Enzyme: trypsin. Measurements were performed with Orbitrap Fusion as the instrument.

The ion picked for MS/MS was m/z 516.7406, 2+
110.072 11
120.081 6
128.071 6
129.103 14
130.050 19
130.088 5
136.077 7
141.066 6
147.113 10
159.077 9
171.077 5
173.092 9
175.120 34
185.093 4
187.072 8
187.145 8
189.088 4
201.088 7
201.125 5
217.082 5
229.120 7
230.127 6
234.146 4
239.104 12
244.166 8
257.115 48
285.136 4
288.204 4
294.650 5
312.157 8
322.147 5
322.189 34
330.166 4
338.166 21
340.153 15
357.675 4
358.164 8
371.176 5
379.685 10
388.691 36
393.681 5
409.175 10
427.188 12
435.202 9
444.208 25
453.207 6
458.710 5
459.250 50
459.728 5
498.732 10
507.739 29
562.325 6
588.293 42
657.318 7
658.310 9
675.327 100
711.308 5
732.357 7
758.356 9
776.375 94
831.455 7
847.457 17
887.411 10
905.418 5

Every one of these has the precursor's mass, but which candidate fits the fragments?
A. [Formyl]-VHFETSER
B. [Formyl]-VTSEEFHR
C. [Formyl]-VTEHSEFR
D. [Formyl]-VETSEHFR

Choose D, [Formyl]-VETSEHFR. Matched b and y ions: 4 for A, 8 for B, 10 for C and 14 for D.

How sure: 0.90
Fragment matches: 175.120 [y1 +R], 322.189 [y2 +F], 459.250 [y3 +H], 588.293 [y4 +E], 294.650 [y4²⁺], 675.327 [y5 +S], 338.166 [y5²⁺], 776.375 [y6 +T], 388.691 [y6²⁺], 905.418 [y7 +E], 453.207 [y7²⁺], 128.071 [b1 +[Formyl]-V], 257.115 [b2 +E], 358.164 [b3 +T], 657.318 [y5-H2O], 758.356 [y6-H2O], 379.685 [y6-H2O²⁺], 887.411 [y7-H2O], 444.208 [y7-H2O²⁺], 239.104 [b2-H2O], 340.153 [b3-H2O], 427.188 [b4-H2O], 229.120 [a2], 330.166 [a3], 507.739 [prec-H2O²⁺], 171.077 [int(TS-H2O)], 189.088 [int(TS)], 217.082 [int(SE)], 285.136 [int(HF)], 110.072 [immonium H], 120.081 [immonium F]